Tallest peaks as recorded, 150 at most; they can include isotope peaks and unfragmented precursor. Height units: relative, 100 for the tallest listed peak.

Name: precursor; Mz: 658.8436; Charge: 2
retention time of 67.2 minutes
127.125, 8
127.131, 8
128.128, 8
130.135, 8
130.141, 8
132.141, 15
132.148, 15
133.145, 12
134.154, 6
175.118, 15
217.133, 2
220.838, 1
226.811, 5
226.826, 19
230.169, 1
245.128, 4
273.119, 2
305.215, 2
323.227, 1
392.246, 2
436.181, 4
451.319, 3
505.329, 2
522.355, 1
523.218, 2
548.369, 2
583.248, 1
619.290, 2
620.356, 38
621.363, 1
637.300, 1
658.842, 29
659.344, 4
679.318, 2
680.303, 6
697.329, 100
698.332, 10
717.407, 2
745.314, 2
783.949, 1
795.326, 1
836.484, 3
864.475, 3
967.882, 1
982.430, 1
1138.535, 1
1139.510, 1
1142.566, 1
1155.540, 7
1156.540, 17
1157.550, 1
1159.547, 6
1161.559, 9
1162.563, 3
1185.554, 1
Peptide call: [+304.2071]-SLDPFYDR
Chance of being right: 0.95
Also possible: none close
Modifications: a TMTpro tag on the N-terminus; Calculated monoisotopic mass: 1315.6733 Da; Bond coverage: 6 of 7; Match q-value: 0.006; Organism: Bdellovibrio bacteriovorus; Neutral mass: 1315.673 Da
Matched peaks: y1 at 175.12, y5 at 697.33, b1 at 392.25, b2 at 505.33, b3 at 620.36, b4 at 717.41, b5 at 864.48, b7 at 1142.57, y2-NH3 at 273.12, y3-NH3 at 436.18, y4-NH3 at 583.25, y5-H2O at 679.32, y5-NH3 at 680.30, y6-NH3 at 795.33, a5 at 836.48, parent 2+ at 658.84, internal PF-CO at 217.13, internal PF at 245.13, internal DPFY at 523.22, intact tag at 305.22, tag reporter at 127.13, tag reporter at 127.13, tag reporter at 128.13, tag reporter at 130.14, tag reporter at 130.14, tag reporter at 132.14, tag reporter at 132.15, tag reporter at 133.15, tag reporter at 134.15, b3 M+1 at 621.36, parent 2+ M+1 at 659.34, y5 M+1 at 698.33

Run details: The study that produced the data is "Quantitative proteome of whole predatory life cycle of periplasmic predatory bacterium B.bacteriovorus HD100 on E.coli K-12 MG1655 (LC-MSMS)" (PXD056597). Biological source: Bdellovibrio bacteriovorus HD100. Recorded for this sample: strain: HD100 and K-12 MG1655; material: cell pellet; genotype: wild type; medium: Ca/HEPES buffer. Proteolytic enzyme: trypsin. The instrument was Orbitrap Fusion Lumos.